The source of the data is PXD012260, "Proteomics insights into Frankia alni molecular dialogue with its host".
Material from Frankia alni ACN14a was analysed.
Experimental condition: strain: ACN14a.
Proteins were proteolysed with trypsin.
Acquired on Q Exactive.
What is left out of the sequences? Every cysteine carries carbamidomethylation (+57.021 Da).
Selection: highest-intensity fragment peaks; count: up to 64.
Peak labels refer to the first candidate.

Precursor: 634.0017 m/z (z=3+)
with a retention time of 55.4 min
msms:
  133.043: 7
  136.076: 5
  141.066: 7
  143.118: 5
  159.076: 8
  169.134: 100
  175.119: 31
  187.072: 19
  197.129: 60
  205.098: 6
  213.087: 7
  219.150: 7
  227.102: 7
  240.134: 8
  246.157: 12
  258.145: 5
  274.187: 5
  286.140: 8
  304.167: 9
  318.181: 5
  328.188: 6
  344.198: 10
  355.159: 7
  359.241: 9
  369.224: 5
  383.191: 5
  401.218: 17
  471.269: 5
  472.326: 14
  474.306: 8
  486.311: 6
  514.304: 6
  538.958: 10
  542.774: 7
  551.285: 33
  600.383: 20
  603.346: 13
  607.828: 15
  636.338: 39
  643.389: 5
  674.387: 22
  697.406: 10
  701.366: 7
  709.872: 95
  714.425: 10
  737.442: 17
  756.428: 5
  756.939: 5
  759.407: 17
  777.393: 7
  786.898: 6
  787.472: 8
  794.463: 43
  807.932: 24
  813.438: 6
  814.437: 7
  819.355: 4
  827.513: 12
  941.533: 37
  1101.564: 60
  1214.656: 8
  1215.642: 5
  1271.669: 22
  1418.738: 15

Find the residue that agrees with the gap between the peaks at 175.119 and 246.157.
The match is alanine (A): gap 71.038, residue mass 71.037.

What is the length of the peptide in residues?
Its length is 17 residues.

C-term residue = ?
Arginine [R].

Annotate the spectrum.
175.119 y1; 246.157 y2; 359.241 y3; 472.326 y4; 600.383 y5; 737.442 y6; 369.224 y6(2+); 794.463 y7; 941.533 y8; 471.269 y8(2+); 1101.564 y9; 551.285 y9(2+); 1214.656 y10; 607.828 y10(2+); 1271.669 y11; 636.338 y11(2+); 1418.738 y12; 709.872 y12(2+); 759.407 y13(2+); 807.932 y14(2+); 538.958 y14(3+); 187.072 b2; 286.140 b3; 383.191 b4; 542.774 y9-NH3(2+); 701.366 y12-NH3(2+); 159.076 a2; 258.145 a3; 169.134 int VP-CO; 197.129 int VP; 205.098 int FG; 304.167 int VFG; 318.181 int FGI; 344.198 int PVF; 401.218 int PVFG; 514.304 int PVFGI; 133.043 imm. C(cam)

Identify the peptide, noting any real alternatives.
ADVPVFGICFGHQLLAR [almost certain]